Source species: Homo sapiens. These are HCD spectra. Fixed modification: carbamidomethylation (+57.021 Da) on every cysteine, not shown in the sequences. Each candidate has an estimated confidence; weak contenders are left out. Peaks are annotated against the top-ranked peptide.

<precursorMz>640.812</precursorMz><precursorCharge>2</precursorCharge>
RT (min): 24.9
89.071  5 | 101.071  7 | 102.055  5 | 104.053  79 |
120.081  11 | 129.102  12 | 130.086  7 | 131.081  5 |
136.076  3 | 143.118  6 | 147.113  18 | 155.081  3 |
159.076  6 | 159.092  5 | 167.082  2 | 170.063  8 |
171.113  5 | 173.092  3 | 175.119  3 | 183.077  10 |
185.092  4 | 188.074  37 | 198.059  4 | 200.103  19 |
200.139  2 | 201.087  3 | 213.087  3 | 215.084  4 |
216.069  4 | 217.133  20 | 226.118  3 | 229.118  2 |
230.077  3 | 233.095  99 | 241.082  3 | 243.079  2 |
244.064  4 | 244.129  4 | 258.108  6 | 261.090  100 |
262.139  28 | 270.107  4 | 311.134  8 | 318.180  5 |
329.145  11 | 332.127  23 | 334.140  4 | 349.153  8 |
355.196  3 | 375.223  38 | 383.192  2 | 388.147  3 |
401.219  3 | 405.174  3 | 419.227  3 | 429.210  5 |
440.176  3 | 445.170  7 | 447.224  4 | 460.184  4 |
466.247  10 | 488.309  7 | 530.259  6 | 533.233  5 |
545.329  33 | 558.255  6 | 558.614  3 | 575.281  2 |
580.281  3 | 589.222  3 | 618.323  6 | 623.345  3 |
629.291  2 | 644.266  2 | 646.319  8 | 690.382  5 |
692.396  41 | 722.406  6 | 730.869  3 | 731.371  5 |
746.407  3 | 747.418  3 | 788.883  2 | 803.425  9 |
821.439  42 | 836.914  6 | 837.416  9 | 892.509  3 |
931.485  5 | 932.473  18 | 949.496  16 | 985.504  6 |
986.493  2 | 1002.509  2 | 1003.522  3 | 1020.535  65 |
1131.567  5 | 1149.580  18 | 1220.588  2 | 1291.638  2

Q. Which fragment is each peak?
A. {"101.071": "imm(Q)", "102.055": "imm(E)", "104.053": "imm(M)", "120.081": "imm(F)", "129.102": "y1-H2O", "130.086": "y1-NH3", "143.118": "internal-GI-CO", "147.113": "y1", "171.113": "internal-GI", "173.092": "internal-EA-CO", "183.077": "internal-EA-H2O", "200.103": "internal-AQ", "201.087": "internal-EA", "229.118": "internal-LD", "233.095": "a2", "243.079": "b2-H2O", "244.129": "y2-H2O", "258.108": "internal-QE", "261.090": "b2", "262.139": "y2", "311.134": "internal-EAQ-H2O", "318.180": "internal-FGI", "329.145": "internal-EAQ", "332.127": "b3", "334.140": "internal-EFG", "375.223": "y3", "405.174": "internal-QEF", "447.224": "internal-EFGI", "460.184": "b4", "466.247": "y8-H2O 2+", "488.309": "y4", "545.329": "y5", "589.222": "b5", "692.396": "y6", "803.425": "y7-H2O", "821.439": "y7", "931.485": "y8-H2O", "932.473": "y8-NH3", "949.496": "y8", "1020.535": "y9", "1131.567": "y10-H2O", "1149.580": "y10"}

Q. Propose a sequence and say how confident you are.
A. MEAQEFGILDK (0.99)

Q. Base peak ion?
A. That's b2 at m/z 261.090, in other words the first 2 residues (ME), charge 1+.